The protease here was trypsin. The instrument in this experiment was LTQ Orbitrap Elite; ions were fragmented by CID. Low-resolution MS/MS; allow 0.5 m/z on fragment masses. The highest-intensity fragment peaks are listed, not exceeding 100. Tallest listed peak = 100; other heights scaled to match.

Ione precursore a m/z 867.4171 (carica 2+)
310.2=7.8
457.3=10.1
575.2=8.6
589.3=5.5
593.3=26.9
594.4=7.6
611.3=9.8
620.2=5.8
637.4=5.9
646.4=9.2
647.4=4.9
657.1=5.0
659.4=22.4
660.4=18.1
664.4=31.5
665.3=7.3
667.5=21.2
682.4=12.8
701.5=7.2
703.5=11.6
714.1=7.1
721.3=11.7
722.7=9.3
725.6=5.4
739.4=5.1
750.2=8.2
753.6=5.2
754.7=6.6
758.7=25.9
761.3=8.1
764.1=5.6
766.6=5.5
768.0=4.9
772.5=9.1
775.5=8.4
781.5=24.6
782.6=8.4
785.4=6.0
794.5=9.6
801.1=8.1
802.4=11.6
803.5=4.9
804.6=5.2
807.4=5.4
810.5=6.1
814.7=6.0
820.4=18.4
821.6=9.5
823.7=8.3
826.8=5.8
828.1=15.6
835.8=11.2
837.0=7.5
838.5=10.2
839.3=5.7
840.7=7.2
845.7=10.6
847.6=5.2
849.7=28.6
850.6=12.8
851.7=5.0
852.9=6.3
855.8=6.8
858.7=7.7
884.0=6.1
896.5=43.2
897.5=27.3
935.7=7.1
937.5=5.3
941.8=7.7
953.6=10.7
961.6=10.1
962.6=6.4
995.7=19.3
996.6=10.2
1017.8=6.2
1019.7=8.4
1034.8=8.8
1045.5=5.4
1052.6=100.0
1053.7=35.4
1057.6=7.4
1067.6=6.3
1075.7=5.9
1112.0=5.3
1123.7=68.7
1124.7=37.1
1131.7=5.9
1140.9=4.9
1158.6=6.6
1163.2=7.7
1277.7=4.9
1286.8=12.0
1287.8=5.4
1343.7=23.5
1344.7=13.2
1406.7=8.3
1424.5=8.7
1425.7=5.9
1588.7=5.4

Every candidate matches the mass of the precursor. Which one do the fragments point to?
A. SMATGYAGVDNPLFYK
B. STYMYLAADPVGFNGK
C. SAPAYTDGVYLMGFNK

A = SMATGYAGVDNPLFYK. Totals of matched b and y ions: 21 for A, 2 for B and 2 for C.

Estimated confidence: near certain
Peak annotations: 310.2 [y2], 457.3 [y3], 593.3 [b6-H2O], 594.4 [b6-H2O M+1], 611.3 [b6], 664.4 [b7-H2O], 667.5 [y5], 682.4 [b7], 721.3 [b8-H2O], 739.4 [b8], 781.5 [y6], 782.6 [y6 M+1], 810.5 [a9], 820.4 [b9-H2O], 821.6 [b9-H2O M+1], 838.5 [b9], 839.3 [b9 M+1], 896.5 [y7], 897.5 [y7 M+1], 953.6 [b10], 995.7 [y8], 996.6 [y8 M+1], 1052.6 [y9], 1053.7 [y9 M+1], 1067.6 [b11], 1123.7 [y10], 1124.7 [y10 M+1], 1277.7 [b13], 1286.8 [y11], 1287.8 [y11 M+1], 1343.7 [y12], 1344.7 [y12 M+1], 1406.7 [b14-H2O]